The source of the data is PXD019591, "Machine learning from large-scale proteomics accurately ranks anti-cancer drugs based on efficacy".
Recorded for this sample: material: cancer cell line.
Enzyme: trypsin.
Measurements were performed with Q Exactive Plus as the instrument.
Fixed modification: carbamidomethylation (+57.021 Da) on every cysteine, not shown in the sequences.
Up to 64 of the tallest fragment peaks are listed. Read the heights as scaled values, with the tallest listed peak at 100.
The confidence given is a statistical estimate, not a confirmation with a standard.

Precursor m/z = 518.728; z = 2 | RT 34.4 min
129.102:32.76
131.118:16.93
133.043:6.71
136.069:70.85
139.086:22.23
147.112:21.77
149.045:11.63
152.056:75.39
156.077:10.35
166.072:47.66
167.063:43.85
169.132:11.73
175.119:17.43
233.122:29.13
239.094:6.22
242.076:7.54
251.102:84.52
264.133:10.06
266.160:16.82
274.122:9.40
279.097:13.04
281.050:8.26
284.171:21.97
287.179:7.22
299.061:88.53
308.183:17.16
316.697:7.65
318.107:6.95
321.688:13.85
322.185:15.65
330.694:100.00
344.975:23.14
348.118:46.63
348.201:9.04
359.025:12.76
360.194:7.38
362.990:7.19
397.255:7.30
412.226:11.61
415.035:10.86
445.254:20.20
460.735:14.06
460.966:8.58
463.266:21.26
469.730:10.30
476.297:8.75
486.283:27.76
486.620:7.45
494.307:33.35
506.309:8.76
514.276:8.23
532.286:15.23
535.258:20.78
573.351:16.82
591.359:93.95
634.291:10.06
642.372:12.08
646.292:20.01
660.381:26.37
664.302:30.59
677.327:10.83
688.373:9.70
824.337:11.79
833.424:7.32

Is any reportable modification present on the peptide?
The answer is yes: phosphorylation on S3.

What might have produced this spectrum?
DYS[Phospho]PPLHK
Probability correct: 99%

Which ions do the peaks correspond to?
ion	m/z
y1-H2O	129.102
y1	147.112
a2	251.102
y2-H2O	266.160
b2	279.097
y2	284.171
y6-H3PO4^2+	330.694
b3-H3PO4	348.118
int(PLH)	348.201
y3	397.255
y7-H3PO4^2+	412.226
int(PPLH)	445.254
y4-H2O	476.297
y4	494.307
y5	591.359
y6-H3PO4	660.381

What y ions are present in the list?
y1, y2, y3, y4 and y5.

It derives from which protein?
Bcl-2-associated transcription factor 1 (BCLAF1, Q9NYF8), residues 510 to 517.

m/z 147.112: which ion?
The signal at m/z 147.112 is annotated y1: the last residue (K), charge 1+.

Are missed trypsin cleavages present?
The peptide contains none.